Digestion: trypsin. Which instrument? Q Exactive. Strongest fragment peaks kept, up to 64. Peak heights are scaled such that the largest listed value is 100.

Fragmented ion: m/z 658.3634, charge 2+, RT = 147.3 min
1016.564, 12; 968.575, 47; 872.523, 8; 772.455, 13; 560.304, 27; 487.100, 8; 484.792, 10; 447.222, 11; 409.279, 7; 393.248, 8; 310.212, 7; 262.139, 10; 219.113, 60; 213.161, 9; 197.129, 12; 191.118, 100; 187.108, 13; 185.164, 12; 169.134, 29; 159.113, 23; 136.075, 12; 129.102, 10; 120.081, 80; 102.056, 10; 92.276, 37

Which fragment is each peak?
ion	m/z
imm(E)	102.056
imm(F)	120.081
y1-18	129.102
int PV-28	169.134
int VL-28	185.164
a2	191.118
int PV	197.129
int VL	213.161
b2	219.113
y2	262.139
int PVL	310.212
int PVLV	409.279
y4	447.222
y9^2	484.792
y5	560.304
y7	772.455
y9	968.575

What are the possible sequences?
AFEPVLVLGQDK (prob. 0.99)

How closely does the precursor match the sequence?
The m/z calculates to 658.3665, so the error is -4.6 ppm.

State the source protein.
RS16, ribosomal protein 16 40S small ribosomal subunit (RS16, B8BZD7, Thalassiosira pseudonana), residues 48 to 59.